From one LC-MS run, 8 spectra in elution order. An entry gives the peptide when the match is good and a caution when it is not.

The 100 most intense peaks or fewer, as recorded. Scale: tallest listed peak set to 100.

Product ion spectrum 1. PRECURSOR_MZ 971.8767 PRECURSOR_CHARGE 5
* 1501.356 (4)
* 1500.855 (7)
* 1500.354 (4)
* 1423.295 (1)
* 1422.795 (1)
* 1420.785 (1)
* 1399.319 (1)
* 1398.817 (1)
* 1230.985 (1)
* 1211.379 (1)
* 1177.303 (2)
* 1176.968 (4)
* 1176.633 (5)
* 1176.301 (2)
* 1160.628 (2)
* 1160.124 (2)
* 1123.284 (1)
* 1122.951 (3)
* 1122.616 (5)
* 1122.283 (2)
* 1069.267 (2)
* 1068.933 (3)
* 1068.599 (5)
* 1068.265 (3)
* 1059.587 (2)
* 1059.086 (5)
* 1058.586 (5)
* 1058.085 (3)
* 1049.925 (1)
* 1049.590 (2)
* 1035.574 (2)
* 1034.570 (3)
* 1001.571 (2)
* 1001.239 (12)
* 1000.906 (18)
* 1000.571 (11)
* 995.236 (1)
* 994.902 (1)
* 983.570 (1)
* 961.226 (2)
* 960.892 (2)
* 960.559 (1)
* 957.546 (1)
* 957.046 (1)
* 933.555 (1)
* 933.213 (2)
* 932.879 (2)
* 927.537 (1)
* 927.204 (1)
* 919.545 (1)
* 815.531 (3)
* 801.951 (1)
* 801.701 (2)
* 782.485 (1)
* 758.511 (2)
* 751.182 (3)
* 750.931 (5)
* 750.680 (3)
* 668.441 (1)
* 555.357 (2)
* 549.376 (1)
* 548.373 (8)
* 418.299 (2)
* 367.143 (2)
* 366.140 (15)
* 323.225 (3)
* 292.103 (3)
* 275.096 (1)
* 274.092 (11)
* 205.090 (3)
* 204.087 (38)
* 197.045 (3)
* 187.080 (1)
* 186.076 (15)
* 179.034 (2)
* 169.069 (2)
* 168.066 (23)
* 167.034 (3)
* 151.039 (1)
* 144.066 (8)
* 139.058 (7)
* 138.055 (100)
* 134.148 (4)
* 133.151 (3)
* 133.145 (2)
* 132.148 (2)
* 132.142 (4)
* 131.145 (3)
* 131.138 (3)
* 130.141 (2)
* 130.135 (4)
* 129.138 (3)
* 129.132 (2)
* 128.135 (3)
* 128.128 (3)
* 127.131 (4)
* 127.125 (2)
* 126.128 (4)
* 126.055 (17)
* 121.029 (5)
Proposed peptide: no confident match

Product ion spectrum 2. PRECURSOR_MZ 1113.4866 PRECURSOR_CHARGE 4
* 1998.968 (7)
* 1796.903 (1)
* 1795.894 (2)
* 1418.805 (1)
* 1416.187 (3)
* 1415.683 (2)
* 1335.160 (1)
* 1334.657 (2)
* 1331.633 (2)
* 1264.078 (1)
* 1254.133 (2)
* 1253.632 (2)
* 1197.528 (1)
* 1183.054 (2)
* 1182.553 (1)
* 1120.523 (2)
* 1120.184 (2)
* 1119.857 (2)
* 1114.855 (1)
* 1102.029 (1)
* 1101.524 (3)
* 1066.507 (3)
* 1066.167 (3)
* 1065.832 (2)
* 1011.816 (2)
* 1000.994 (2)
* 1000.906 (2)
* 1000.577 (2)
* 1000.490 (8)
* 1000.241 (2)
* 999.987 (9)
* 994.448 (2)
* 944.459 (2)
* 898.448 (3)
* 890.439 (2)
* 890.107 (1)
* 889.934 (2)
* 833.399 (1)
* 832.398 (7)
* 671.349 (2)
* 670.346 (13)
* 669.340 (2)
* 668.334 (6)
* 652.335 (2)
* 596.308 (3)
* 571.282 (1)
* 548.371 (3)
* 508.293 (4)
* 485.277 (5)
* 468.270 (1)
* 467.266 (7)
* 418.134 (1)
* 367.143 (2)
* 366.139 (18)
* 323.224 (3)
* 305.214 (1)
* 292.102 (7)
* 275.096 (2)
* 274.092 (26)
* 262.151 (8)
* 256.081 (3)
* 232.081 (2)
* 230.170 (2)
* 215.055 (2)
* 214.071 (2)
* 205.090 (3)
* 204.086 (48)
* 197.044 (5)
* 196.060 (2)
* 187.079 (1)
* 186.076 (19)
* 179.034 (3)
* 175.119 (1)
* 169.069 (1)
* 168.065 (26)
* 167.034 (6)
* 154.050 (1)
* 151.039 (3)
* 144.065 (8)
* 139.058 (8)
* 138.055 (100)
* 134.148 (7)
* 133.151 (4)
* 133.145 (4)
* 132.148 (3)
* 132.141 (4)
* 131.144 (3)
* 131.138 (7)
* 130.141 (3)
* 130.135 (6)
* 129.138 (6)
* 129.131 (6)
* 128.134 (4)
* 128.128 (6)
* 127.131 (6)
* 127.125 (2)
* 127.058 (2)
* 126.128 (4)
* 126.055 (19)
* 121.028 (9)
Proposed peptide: [+304.2071]-FENQTGFPPPDSR plus an N-glycan near 2653 Da; its composition is open, taking the precursor as the M+2 isotope peak, probability 0.90
Annotation:
138.055,HexNAc fragment oxonium
204.086,HexNAc oxonium
274.092,NeuAc-H2O oxonium
168.065,HexNAc-2H2O oxonium
186.076,HexNAc-H2O oxonium
366.139,HexHexNAc oxonium
999.987,Y1^2
144.065,HexNAc fragment oxonium
262.151,y2
139.058,HexNAc fragment oxonium isotope
1000.490,Y1^2 isotope
134.148,reporter ion
1998.968,Y1
292.102,NeuAc oxonium
131.138,reporter ion
668.334,y6
129.138,reporter ion
130.135,reporter ion
129.131,reporter ion
127.131,reporter ion
128.128,reporter ion
133.151,reporter ion
132.141,reporter ion
126.128,reporter ion
133.145,reporter ion
128.134,reporter ion
130.141,reporter ion
205.090,HexNAc oxonium isotope
898.448,Y0^2
132.148,reporter ion
131.144,reporter ion
1101.524,y10
275.096,NeuAc-H2O oxonium isotope
127.125,reporter ion
1000.994,Y1^2 2nd isotope
1183.054,Y3^2 isotope
367.143,HexHexNAc oxonium isotope
669.340,y6 isotope
1795.894,Y0
1796.903,Y0 isotope
571.282,y5
175.119,y1
169.069,HexNAc-2H2O oxonium isotope
1182.553,Y3^2
305.214,whole tag
187.079,HexNAc-H2O oxonium isotope

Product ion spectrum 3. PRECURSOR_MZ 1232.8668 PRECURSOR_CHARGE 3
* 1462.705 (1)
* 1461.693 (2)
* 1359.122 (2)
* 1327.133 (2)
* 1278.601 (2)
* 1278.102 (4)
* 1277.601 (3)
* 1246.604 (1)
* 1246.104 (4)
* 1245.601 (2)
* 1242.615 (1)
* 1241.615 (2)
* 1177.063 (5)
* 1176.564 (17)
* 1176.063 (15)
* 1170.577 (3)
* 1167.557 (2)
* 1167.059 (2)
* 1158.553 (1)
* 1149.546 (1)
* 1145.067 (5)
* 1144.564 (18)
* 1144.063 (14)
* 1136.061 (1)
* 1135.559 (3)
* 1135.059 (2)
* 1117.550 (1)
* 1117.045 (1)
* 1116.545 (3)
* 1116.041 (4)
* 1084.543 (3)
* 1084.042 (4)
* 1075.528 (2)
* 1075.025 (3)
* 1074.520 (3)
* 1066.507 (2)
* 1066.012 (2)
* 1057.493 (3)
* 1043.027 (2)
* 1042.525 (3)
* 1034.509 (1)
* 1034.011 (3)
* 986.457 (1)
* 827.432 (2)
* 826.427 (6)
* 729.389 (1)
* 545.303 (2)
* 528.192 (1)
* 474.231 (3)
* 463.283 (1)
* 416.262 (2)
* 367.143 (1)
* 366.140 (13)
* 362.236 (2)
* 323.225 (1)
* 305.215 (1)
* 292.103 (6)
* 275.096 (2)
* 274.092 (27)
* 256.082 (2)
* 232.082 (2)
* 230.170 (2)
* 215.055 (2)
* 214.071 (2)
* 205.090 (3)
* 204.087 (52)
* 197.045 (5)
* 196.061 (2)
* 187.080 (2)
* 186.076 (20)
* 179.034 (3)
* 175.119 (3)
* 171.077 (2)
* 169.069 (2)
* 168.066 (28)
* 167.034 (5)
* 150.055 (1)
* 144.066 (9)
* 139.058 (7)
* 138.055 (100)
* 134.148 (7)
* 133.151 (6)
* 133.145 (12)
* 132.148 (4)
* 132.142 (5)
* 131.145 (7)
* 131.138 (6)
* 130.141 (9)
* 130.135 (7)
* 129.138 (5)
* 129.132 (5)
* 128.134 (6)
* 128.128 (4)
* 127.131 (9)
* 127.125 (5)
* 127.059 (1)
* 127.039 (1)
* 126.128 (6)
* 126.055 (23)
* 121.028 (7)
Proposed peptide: [+304.2071]-GTFTDC[+57.0215]ALAN[+1548.5448]M[+15.9949]TEQIR, probability 0.90
Error: +0.7 ppm
From protein: Collagen alpha-2(VI) chain (COL6A2, P12110)
Annotation:
138.055,HexNAc fragment oxonium
204.087,HexNAc oxonium
168.066,HexNAc-2H2O oxonium
274.092,NeuAc-H2O oxonium
186.076,HexNAc-H2O oxonium
1176.564,Y1^2 isotope
1176.063,Y1^2
366.140,HexHexNAc oxonium
133.145,reporter ion
127.131,reporter ion
144.066,HexNAc fragment oxonium
130.141,reporter ion
130.135,reporter ion
134.148,reporter ion
131.145,reporter ion
139.058,HexNAc fragment oxonium isotope
126.128,reporter ion
133.151,reporter ion
131.138,reporter ion
128.134,reporter ion
826.427,b5
292.103,NeuAc oxonium
129.138,reporter ion
132.142,reporter ion
1177.063,Y1^2 2nd isotope
129.132,reporter ion
127.125,reporter ion
1278.102,Y2^2 isotope
132.148,reporter ion
128.128,reporter ion
1277.601,Y2^2
175.119,y1
1074.520,y9-NH3
1057.493,b7
205.090,HexNAc oxonium isotope
1170.577,b8
275.096,NeuAc-H2O oxonium isotope
1241.615,b9
416.262,y3
362.236,b1
827.432,b5 isotope
169.069,HexNAc-2H2O oxonium isotope
1075.528,y9-NH3 isotope
545.303,y4
1278.601,Y2^2 2nd isotope
187.080,HexNAc-H2O oxonium isotope
367.143,HexHexNAc oxonium isotope
463.283,b2
305.215,whole tag
986.457,b6
528.192,Hex2HexNAc oxonium
1242.615,b9 isotope
729.389,y6-CH4SO

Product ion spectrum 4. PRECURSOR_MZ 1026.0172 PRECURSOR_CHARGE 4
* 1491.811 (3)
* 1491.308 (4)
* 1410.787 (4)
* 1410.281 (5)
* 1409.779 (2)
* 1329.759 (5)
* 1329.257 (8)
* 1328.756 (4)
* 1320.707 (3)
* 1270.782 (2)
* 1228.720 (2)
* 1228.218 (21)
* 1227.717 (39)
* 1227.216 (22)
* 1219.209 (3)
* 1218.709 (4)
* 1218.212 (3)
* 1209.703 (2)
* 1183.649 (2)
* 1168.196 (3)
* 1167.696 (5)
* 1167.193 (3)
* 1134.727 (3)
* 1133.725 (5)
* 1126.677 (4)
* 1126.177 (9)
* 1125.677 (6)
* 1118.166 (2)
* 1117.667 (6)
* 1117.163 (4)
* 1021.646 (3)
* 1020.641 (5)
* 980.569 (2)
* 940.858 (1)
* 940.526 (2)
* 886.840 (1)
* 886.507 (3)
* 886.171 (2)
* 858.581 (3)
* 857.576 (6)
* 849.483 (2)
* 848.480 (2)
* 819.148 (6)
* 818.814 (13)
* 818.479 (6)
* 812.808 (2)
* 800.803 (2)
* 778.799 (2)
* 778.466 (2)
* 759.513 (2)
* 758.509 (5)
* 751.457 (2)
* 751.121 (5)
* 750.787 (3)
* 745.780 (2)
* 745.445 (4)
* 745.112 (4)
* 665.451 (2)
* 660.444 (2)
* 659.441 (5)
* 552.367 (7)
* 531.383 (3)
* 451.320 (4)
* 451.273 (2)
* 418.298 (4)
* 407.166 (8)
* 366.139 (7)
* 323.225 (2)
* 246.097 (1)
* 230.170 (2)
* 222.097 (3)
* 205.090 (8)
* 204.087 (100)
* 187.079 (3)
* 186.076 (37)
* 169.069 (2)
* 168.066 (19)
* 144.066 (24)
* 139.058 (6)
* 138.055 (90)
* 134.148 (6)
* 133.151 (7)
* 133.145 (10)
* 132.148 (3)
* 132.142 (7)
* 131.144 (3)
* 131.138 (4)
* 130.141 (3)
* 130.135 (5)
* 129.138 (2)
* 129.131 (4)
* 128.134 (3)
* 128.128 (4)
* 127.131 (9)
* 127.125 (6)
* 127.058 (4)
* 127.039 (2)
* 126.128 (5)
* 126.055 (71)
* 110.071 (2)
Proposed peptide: [+304.2071]-LLQVVYLHSNN[+1850.6926]ITK[+304.2071], probability 0.90
Error: +1.9 ppm
From protein: Biglycan (BGN, P21810)
Annotation:
204.087,HexNAc oxonium
138.055,HexNAc fragment oxonium
1227.717,Y1^2 isotope
186.076,HexNAc-H2O oxonium
144.066,HexNAc fragment oxonium
1227.216,Y1^2
1228.218,Y1^2 2nd isotope
168.066,HexNAc-2H2O oxonium
818.814,Y1^3 isotope
133.145,reporter ion
1126.177,Y0^2 isotope
127.131,reporter ion
1329.257,Y2^2 isotope
205.090,HexNAc oxonium isotope
132.142,reporter ion
552.367,y2
133.151,reporter ion
366.139,HexHexNAc oxonium
818.479,Y1^3
127.125,reporter ion
1125.677,Y0^2
857.576,b5
819.148,Y1^3 2nd isotope
139.058,HexNAc fragment oxonium isotope
134.148,reporter ion
1133.725,b7
1329.759,Y2^2 2nd isotope
1410.281,Y3^2 isotope
130.135,reporter ion
758.509,b4
659.441,b3
751.121,Y0^3 isotope
1020.641,b6
126.128,reporter ion
128.128,reporter ion
129.131,reporter ion
1126.677,Y0^2 2nd isotope
131.138,reporter ion
451.320,y1
1328.756,Y2^2
418.298,b1
1410.787,Y3^2 2nd isotope
187.079,HexNAc-H2O oxonium isotope
1134.727,b7 isotope
130.141,reporter ion
132.148,reporter ion
128.134,reporter ion
1021.646,b6 isotope
886.507,Y2^3 isotope
531.383,b2
131.144,reporter ion
750.787,Y0^3
858.581,b5 isotope
129.138,reporter ion
1228.720,Y1^2 3rd isotope
1409.779,Y3^2
1270.782,b8
665.451,y3
980.569,y6
759.513,b4 isotope
751.457,Y0^3 2nd isotope
110.071,imm H
886.171,Y2^3
169.069,HexNAc-2H2O oxonium isotope
660.444,b3 isotope
886.840,Y2^3 2nd isotope

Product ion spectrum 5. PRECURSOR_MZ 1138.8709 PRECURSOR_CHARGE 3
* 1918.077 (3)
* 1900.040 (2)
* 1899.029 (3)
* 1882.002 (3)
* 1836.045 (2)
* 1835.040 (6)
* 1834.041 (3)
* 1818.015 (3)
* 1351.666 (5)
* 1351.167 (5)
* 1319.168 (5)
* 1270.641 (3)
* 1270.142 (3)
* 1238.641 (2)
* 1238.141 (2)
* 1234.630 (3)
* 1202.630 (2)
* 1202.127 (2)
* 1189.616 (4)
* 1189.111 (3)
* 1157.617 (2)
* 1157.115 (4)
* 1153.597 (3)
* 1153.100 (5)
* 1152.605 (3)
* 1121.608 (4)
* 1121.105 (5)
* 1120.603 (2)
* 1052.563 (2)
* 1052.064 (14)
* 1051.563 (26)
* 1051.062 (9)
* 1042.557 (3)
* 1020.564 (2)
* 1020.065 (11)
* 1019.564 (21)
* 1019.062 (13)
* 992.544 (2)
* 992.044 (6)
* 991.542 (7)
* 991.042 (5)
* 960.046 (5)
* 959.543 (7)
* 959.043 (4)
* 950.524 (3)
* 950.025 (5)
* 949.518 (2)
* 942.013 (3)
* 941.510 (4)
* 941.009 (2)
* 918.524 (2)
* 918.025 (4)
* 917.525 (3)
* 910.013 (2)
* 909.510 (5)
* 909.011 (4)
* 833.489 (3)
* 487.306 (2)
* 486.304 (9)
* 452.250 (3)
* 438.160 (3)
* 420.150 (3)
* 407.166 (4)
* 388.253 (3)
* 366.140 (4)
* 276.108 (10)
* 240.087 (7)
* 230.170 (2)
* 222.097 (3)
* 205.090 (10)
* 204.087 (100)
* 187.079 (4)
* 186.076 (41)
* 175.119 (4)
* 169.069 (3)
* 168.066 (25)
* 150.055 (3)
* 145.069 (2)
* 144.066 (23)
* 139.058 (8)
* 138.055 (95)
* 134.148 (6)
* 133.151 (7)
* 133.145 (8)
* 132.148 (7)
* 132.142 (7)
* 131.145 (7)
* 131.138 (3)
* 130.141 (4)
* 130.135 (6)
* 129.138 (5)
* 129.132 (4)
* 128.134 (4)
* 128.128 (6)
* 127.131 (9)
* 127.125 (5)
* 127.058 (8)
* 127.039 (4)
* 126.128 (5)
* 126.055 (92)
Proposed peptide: no reliable match

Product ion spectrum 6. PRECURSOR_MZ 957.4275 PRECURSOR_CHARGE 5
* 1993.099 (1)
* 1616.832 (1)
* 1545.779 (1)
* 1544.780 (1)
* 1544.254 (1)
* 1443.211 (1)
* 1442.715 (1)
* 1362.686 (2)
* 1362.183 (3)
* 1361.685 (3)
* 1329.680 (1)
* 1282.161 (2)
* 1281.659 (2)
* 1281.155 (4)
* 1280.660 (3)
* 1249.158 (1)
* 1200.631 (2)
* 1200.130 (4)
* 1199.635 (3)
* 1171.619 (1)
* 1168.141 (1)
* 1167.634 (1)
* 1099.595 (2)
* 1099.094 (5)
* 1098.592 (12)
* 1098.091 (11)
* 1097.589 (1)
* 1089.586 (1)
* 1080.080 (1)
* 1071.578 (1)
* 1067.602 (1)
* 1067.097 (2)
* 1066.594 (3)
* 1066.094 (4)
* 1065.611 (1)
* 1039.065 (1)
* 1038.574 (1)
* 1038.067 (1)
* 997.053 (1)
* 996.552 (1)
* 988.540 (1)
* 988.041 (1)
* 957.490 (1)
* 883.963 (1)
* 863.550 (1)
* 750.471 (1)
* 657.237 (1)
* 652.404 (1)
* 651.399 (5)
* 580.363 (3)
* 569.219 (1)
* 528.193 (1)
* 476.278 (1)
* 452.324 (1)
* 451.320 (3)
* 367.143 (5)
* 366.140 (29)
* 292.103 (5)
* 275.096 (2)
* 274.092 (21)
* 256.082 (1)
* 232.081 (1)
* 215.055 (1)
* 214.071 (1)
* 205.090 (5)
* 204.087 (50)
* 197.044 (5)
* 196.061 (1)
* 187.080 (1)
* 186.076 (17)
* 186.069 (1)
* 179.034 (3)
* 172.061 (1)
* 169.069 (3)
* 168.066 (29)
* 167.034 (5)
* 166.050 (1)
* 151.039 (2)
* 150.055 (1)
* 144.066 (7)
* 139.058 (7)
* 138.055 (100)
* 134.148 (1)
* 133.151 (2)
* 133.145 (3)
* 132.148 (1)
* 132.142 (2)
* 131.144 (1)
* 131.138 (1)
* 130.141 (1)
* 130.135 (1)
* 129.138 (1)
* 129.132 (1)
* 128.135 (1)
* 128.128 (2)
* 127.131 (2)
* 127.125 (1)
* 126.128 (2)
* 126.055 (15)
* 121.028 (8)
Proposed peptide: [+304.2071]-NM[+15.9949]TLFSDLVAEK[+304.2071] plus an N-glycan near 2791 Da; its composition is open, probability 0.90
Annotation:
138.055,HexNAc fragment oxonium
204.087,HexNAc oxonium
366.140,HexHexNAc oxonium
168.066,HexNAc-2H2O oxonium
186.076,HexNAc-H2O oxonium
1098.592,Y1^2 isotope
1098.091,Y1^2
139.058,HexNAc fragment oxonium isotope
144.066,HexNAc fragment oxonium
1099.094,Y1^2 2nd isotope
205.090,HexNAc oxonium isotope
367.143,HexHexNAc oxonium isotope
651.399,y3
1281.155,Y3^2 isotope
1200.130,Y2^2 isotope
1361.685,Y4^2
451.320,y1
1199.635,Y2^2
133.145,reporter ion
1362.183,Y4^2 isotope
580.363,y2
169.069,HexNAc-2H2O oxonium isotope
1280.660,Y3^2
133.151,reporter ion
1281.659,Y3^2 2nd isotope
126.128,reporter ion
1200.631,Y2^2 2nd isotope
1282.161,Y3^2 3rd isotope
1362.686,Y4^2 2nd isotope
132.142,reporter ion
127.131,reporter ion
1099.595,Y1^2 3rd isotope
128.128,reporter ion
134.148,reporter ion
652.404,y3 isotope
132.148,reporter ion
1442.715,Y5^2
128.135,reporter ion
528.193,Hex2HexNAc oxonium
131.138,reporter ion
996.552,Y0^2
129.138,reporter ion
1443.211,Y5^2 isotope
130.135,reporter ion
187.080,HexNAc-H2O oxonium isotope
127.125,reporter ion
997.053,Y0^2 isotope
129.132,reporter ion
130.141,reporter ion
131.144,reporter ion
452.324,y1 isotope

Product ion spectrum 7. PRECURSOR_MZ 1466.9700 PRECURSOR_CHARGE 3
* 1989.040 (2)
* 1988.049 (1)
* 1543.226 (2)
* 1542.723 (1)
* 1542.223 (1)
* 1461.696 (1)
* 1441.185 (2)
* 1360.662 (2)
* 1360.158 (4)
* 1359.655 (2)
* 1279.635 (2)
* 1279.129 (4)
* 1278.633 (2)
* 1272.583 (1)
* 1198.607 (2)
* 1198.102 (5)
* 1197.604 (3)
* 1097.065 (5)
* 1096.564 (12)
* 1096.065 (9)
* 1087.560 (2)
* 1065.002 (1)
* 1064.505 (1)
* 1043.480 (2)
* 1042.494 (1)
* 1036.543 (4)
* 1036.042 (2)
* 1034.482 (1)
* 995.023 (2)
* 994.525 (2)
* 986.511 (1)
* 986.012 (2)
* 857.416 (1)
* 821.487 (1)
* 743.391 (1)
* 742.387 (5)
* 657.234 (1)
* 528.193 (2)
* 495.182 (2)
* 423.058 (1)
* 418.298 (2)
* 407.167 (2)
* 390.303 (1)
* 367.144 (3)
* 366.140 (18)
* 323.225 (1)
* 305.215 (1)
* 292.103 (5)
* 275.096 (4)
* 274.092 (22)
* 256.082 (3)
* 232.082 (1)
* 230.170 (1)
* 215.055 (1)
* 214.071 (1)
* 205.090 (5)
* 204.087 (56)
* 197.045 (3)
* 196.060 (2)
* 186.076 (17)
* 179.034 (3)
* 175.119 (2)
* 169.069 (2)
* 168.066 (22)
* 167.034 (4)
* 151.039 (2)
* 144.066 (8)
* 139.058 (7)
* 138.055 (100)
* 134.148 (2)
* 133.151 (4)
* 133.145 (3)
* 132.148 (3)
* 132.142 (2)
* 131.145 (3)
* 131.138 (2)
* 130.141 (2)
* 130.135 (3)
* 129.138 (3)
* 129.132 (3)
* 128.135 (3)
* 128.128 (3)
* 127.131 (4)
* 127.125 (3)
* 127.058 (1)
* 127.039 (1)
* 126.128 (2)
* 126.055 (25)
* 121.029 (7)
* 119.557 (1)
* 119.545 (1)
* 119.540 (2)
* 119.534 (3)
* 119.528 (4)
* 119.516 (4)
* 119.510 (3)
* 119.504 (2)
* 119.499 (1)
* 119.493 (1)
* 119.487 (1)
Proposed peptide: [+304.2071]-LANLTQGEDQYYLR, glycosylated (about 2409 Da of glycan, composition uncertain), taking the precursor as the M+2 isotope peak, probability 0.90
Annotation:
138.055,HexNAc fragment oxonium
204.087,HexNAc oxonium
274.092,NeuAc-H2O oxonium
168.066,HexNAc-2H2O oxonium
366.140,HexHexNAc oxonium
186.076,HexNAc-H2O oxonium
1096.564,Y1^2 isotope
1096.065,Y1^2
144.066,HexNAc fragment oxonium
139.058,HexNAc fragment oxonium isotope
205.090,HexNAc oxonium isotope
742.387,y5
1097.065,Y1^2 2nd isotope
1198.102,Y2^2 isotope
292.103,NeuAc oxonium
1360.158,Y4^2 isotope
127.131,reporter ion
133.151,reporter ion
1279.129,Y3^2 isotope
275.096,NeuAc-H2O oxonium isotope
131.145,reporter ion
128.135,reporter ion
128.128,reporter ion
367.144,HexHexNAc oxonium isotope
133.145,reporter ion
129.138,reporter ion
130.135,reporter ion
127.125,reporter ion
129.132,reporter ion
1197.604,Y2^2
132.148,reporter ion
126.128,reporter ion
130.141,reporter ion
175.119,y1
131.138,reporter ion
169.069,HexNAc-2H2O oxonium isotope
134.148,reporter ion
1279.635,Y3^2 2nd isotope
1359.655,Y4^2
1360.662,Y4^2 2nd isotope
1198.607,Y2^2 2nd isotope
994.525,Y0^2
1989.040,Y0 isotope
1043.480,y8
1278.633,Y3^2
418.298,b1
132.142,reporter ion
995.023,Y0^2 isotope
528.193,Hex2HexNAc oxonium
1988.049,Y0
743.391,y5 isotope
305.215,whole tag
1272.583,y10
857.416,y6
390.303,a1

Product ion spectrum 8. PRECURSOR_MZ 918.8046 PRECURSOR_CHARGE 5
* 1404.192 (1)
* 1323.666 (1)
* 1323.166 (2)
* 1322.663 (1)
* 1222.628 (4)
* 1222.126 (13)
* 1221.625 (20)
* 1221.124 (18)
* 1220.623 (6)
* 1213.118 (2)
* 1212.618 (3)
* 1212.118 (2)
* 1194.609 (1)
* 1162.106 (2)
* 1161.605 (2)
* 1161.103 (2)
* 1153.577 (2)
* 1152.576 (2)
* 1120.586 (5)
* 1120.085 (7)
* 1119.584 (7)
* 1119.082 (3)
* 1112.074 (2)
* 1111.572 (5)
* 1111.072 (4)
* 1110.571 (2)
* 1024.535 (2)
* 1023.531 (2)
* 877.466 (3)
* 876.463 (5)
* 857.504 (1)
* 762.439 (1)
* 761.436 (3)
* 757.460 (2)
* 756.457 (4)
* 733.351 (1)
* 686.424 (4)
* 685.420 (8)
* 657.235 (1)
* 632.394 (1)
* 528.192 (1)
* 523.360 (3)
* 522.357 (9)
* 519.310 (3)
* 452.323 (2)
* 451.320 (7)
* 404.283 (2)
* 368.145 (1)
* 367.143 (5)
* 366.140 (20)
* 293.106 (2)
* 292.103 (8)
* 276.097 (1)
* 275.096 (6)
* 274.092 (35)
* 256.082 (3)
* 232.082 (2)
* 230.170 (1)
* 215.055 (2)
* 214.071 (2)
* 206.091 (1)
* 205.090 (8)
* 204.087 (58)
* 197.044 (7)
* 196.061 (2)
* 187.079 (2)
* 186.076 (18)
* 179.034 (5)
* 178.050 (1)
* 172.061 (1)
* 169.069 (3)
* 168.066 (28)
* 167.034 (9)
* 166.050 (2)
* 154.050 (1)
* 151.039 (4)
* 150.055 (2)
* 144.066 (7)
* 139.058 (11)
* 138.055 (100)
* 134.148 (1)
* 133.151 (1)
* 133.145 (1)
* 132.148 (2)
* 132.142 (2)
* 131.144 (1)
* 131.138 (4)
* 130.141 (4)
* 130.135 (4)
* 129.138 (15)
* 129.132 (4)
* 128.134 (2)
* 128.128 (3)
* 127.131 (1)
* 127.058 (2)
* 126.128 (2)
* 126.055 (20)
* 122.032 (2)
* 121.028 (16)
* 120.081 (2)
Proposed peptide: [+304.2071]-VDLEDFENNTAYAK[+304.2071] carrying about 2353 Da of N-glycan of unsettled composition, probability 0.90
Annotation:
138.055,HexNAc fragment oxonium
204.087,HexNAc oxonium
168.066,HexNAc-2H2O oxonium
366.140,HexHexNAc oxonium
186.076,HexNAc-H2O oxonium
129.138,reporter ion
139.058,HexNAc fragment oxonium isotope
522.357,y2
685.420,y3
205.090,HexNAc oxonium isotope
451.320,y1
1119.584,Y0^2 isotope
1120.085,Y0^2 2nd isotope
144.066,HexNAc fragment oxonium
1220.623,Y1^2
367.143,HexHexNAc oxonium isotope
876.463,b5
1120.586,Y0^2 3rd isotope
131.138,reporter ion
756.457,y4
129.132,reporter ion
130.141,reporter ion
686.424,y3 isotope
130.135,reporter ion
169.069,HexNAc-2H2O oxonium isotope
877.466,b5 isotope
519.310,b2
128.128,reporter ion
1119.082,Y0^2
523.360,y2 isotope
761.436,b4
757.460,y4 isotope
1152.576,b7
187.079,HexNAc-H2O oxonium isotope
126.128,reporter ion
132.148,reporter ion
404.283,b1
120.081,imm F
1153.577,b7 isotope
132.142,reporter ion
452.323,y1 isotope
128.134,reporter ion
1023.531,b6
1024.535,b6 isotope
528.192,Hex2HexNAc oxonium
632.394,b3
857.504,y5
133.145,reporter ion
206.091,HexNAc oxonium 2nd isotope
133.151,reporter ion
127.131,reporter ion
762.439,b4 isotope
131.144,reporter ion
134.148,reporter ion
368.145,HexHexNAc oxonium 2nd isotope

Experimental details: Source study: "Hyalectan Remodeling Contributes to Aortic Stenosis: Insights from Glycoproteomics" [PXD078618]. The material is from Homo sapiens. Digestion was done with trypsin. The fragmentation method was HCD, and the measurements were made on Orbitrap Ascend.